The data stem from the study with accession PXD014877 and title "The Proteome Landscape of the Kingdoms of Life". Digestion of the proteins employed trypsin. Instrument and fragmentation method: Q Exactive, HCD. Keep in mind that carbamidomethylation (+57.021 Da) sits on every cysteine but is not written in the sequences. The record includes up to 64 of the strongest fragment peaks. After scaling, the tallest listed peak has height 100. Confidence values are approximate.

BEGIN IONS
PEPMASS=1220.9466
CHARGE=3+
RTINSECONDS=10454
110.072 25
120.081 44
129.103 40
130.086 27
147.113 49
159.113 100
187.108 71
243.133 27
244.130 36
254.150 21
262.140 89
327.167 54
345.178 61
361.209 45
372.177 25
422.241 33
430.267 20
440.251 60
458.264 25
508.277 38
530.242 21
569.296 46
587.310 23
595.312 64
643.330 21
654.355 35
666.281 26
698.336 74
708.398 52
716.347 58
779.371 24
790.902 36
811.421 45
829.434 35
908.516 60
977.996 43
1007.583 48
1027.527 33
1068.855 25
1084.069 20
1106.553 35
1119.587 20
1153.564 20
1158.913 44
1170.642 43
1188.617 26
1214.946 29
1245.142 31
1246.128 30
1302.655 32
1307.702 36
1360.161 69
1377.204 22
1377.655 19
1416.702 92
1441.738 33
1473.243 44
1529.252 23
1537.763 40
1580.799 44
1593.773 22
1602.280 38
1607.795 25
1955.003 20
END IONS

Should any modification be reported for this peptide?
No, none.

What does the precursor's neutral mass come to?
The calculation (m/z − 1.00728) × 3 returns 3659.818 Da.

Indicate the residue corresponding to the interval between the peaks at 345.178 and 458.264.
They sit 113.086 apart, and that matches leucine or isoleucine (L/I) (residue mass 113.084).

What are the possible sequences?
1. SVGTLEEIIDDNHAIVSTSVGSEHYVSILSFVDK, 0.99

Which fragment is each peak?
  110.072 immonium H
  120.081 immonium F
  129.103 y1-H2O
  130.086 y1-NH3
  147.113 y1
  159.113 a2
  187.108 b2
  243.133 internal-LE
  244.130 b3
  262.140 y2
  327.167 b4-H2O
  345.178 b4
  361.209 y3
  372.177 internal-LEE
  430.267 a5
  440.251 b5-H2O
  458.264 b5
  508.277 y4
  569.296 b6-H2O
  587.310 b6
  595.312 y5
  654.355 y11^2+
  698.336 b7-H2O
  708.398 y6
  716.347 b7
  790.902 y14^2+
  811.421 b8-H2O
  829.434 b8
  908.516 y8
  977.996 y18^2+
  1007.583 y9
  1027.527 y19^2+
  1084.069 y20^2+
  1119.587 y21^2+
  1158.913 y32^3+
  1170.642 y10
  1214.946 parent-H2O^3+
  1245.142 y23^2+
  1302.655 y24^2+
  1307.702 y11
  1360.161 y25^2+
  1416.702 y26^2+
  1473.243 y27^2+
  1529.252 y28-NH3^2+
  1537.763 y28^2+
  1580.799 y14
  1593.773 y29-NH3^2+
  1602.280 y29^2+
  1607.795 b15